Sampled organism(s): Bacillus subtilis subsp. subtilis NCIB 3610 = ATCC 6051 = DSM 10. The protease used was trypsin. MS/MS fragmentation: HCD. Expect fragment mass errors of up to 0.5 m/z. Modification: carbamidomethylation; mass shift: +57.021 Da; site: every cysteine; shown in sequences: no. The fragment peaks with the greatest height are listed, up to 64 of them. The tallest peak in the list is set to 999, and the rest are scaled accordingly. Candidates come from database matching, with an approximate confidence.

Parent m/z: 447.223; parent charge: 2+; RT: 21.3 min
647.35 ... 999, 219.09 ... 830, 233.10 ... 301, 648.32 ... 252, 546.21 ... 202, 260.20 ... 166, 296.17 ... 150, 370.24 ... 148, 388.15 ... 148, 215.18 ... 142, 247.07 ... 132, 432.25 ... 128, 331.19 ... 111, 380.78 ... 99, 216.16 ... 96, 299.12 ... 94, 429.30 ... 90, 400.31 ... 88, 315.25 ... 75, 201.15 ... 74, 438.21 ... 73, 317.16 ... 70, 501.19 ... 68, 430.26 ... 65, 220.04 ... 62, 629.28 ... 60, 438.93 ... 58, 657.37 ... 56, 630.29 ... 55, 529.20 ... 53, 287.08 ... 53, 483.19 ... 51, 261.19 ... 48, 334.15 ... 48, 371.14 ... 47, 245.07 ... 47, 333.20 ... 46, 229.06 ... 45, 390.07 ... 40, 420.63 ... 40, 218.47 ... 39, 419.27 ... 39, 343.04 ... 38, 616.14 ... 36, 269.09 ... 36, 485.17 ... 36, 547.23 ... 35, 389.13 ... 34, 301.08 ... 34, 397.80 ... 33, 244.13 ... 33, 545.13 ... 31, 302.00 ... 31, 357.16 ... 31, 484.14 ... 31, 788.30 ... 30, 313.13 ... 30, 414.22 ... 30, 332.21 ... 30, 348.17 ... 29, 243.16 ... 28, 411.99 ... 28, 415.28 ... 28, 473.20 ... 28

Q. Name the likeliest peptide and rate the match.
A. DMTNTAIK (99%)

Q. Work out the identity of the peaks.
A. 219.09 (a(2)); 229.06 (b(2)-H2O); 243.16 (y(2)-NH3); 247.07 (b(2)); 260.20 (y(2)); 331.19 (y(3)); 348.17 (b(3)); 380.78 (y(7)-H2O 2+); 414.22 (y(4)-H2O); 432.25 (y(4)); 545.13 (b(5)-H2O); 546.21 (y(5) or b(5)-NH3); 616.14 (b(6)-H2O); 647.35 (y(6)); 648.32 (y(6) M+1)